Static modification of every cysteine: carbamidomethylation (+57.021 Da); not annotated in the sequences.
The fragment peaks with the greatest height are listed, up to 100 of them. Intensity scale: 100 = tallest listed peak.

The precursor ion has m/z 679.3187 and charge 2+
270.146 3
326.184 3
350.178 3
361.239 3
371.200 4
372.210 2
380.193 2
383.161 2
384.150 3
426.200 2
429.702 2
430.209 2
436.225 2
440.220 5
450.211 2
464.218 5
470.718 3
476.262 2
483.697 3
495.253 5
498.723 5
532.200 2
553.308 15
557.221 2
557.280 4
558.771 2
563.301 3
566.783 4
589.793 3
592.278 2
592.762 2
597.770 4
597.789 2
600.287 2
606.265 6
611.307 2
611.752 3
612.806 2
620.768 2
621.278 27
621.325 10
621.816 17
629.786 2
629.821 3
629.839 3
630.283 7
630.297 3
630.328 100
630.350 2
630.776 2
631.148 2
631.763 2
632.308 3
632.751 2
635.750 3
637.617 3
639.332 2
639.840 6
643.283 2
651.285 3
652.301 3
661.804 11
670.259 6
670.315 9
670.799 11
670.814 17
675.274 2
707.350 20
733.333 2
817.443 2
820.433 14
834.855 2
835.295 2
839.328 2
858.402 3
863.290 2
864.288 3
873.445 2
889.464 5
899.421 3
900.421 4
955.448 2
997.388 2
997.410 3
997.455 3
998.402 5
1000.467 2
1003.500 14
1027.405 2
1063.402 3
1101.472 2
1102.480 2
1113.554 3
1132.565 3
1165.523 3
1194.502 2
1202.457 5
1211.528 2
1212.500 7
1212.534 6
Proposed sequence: KQNS(+79.97)LGSSDTLK
Confidence in the match: 99%
Mods: phosphorylation on S4
Chemical formula: C52H93N16O24P
Share of listed intensity explained: 49%
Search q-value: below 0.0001
Protein: Lysosomal-trafficking regulator (LYST, Q99698)
Location: 2146-2157
Neutral mass: 1356.623 Da
Ions assigned:
361.239 y3+
371.200 b3+
440.220 b4-H3PO4+
450.211 b9-H3PO4++
476.262 y4+
553.308 b5-H3PO4+
557.280 b11-H3PO4++
563.301 y5+
606.265 b11++
630.328 parent-H3PO4++
632.308 y6-H2O+
651.285 b5+
670.315 parent-H2O++
670.814 parent-NH3++
707.350 y7+
820.433 y8+
889.464 y9-H3PO4+
899.421 b9-H3PO4+
997.388 b9+
1000.467 b10-H3PO4+
1003.500 y10-H3PO4+
1101.472 y10+
1102.480 y10+ 13C
1113.554 b11-H3PO4+
1194.502 b11-NH3+
1211.528 b11+
1212.500 y11-NH3+

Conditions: The sample was sourced from Homo sapiens. The digestion used trypsin. Acquisition was done on autoflex.